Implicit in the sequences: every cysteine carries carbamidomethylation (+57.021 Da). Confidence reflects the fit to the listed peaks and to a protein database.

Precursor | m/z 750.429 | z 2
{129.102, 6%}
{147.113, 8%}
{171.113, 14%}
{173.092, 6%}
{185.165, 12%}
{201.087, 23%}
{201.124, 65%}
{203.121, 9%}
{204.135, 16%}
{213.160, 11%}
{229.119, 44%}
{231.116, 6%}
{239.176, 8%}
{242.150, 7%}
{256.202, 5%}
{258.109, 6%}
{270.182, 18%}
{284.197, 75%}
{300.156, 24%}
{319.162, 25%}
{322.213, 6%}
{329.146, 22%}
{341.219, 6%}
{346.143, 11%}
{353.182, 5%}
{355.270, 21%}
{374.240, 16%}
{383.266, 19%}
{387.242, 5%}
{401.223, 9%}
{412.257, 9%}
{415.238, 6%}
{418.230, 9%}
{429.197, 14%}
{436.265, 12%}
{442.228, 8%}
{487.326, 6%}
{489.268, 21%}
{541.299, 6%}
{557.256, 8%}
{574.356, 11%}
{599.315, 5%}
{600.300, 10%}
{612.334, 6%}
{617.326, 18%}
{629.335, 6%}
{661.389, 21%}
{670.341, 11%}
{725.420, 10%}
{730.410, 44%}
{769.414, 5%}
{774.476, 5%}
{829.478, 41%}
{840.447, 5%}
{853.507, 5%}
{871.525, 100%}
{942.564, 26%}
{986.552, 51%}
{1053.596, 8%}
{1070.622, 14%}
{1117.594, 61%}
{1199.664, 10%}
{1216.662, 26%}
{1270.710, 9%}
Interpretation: LGIVMDPISSINIK, 99%
Elemental formula: C67H118N16O20S
Calculated monoisotopic mass: 1498.8429 Da
Explained intensity: 56%
Cleavages seen: 11 of 13
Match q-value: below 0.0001
From protein: Glutathione synthetase (gshB, Q7M7H8)
Taxon: Photorhabdus laumondii
Labelled peaks: 147.11 = y1; 374.24 = y3; 487.33 = y4; 574.36 = y5; 661.39 = y6; 774.48 = y7; 871.53 = y8; 436.27 = y8^2; 986.55 = y9; 1117.59 = y10; 1216.66 = y11; 171.11 = b2; 284.20 = b3; 383.27 = b4; 629.34 = b6; 129.10 = y1-18; 853.51 = y8-18; 256.20 = a3; 355.27 = a4; 185.17 = internal IV-28; 201.12 = internal IS; 203.12 = internal VM-28; 213.16 = internal IV; 231.12 = internal VM; 270.18 = internal GIV; 341.22 = internal INI; 346.14 = internal VMD; 401.22 = internal GIVM; 612.33 = internal PISSIN
Another precursor seems to contribute: DIAEQLVIQAVDGK/2 at m/z 749.91, with 204.14 = y2; 229.12 = b2; 300.16 = b3; 319.16 = y3; 418.23 = y4; 429.20 = b4; 489.27 = y5; 557.26 = b5; 617.33 = y6; 670.34 = b6; 730.41 = y7; 769.41 = b7; 829.48 = y8; 942.56 = y9; 1070.62 = y10; 1199.66 = y11; 1270.71 = y12

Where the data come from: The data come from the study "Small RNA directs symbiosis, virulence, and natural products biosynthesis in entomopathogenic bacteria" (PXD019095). The sample derives from Photorhabdus laumondii. Proteins were cut into peptides with trypsin. Spectra were acquired on Q Exactive.